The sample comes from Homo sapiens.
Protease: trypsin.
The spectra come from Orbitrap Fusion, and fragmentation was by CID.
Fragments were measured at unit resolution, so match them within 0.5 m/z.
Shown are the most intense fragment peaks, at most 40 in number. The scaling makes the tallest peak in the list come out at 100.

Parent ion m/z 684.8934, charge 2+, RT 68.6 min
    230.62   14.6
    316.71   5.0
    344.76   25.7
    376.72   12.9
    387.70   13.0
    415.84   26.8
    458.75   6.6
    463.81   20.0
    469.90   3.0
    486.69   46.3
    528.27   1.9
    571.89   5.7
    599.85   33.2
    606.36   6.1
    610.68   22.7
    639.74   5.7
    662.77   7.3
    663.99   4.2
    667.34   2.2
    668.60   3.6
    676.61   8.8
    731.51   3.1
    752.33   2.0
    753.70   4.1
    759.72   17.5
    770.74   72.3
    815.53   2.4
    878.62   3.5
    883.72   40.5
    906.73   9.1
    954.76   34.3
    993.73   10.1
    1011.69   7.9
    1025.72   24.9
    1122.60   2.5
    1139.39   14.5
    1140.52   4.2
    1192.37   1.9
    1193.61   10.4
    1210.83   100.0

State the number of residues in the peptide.
Residue count: 8.

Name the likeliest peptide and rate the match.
{"[TMT6plex]-NAAIC[Carbamidomethyl]FSK[TMT6plex]": "90%"}

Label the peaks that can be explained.
| m/z | ion |
|---|---|
| 316.71 | a1 |
| 376.72 | y1 |
| 387.70 | a2 |
| 458.75 | a3 |
| 486.69 | b3 |
| 599.85 | b4 |
| 610.68 | y3 |
| 753.70 | y4-NH3 |
| 759.72 | b5 |
| 770.74 | y4 |
| 878.62 | a6 |
| 883.72 | y5 |
| 906.73 | b6 |
| 954.76 | y6 |
| 993.73 | b7 |
| 1025.72 | y7 |

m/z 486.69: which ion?
The signal at m/z 486.69 corresponds to b3, namely the first 3 residues (NAA), charge 1+.

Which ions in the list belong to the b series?
b3, b4, b5, b6 and b7.

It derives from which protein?
Phospholipase A2 (PLA2G1B, P04054), residues 123 to 130.